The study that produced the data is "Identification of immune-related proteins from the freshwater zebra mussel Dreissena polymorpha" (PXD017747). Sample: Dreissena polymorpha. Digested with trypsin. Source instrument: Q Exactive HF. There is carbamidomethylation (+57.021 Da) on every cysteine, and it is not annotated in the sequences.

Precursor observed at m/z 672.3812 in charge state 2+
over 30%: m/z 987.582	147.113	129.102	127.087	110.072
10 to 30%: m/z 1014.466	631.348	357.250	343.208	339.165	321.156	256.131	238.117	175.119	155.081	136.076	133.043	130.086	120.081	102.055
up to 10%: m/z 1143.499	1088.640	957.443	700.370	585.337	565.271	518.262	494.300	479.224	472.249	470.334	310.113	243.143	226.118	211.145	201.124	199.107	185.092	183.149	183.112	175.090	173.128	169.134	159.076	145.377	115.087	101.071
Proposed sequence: GPTTPYKELPLK
Estimated probability: 99%
Mods: none
Molecular formula: C63H102N14O18
Calculated monoisotopic mass: 1342.7497 Da
Backbone bonds with an ion: 6 of 11
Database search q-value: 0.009
From protein: Uncharacterized protein (DPMN_118122, A0A9D4JN80)
Position in protein: 1858-1869
Assignments: imm(E) 102.055 | a2 127.087 | y1-H2O 129.102 | y1-NH3 130.086 | imm(Y) 136.076 | y1 147.113 | b2 155.081 | b3-H2O 238.117 | b3 256.131 | b4-H2O 339.165 | y3 357.250 | y4 470.334 | y8++ 494.300 | internal PYKE 518.262 | internal PYKEL 631.348 | y8 987.582 | y9 1088.640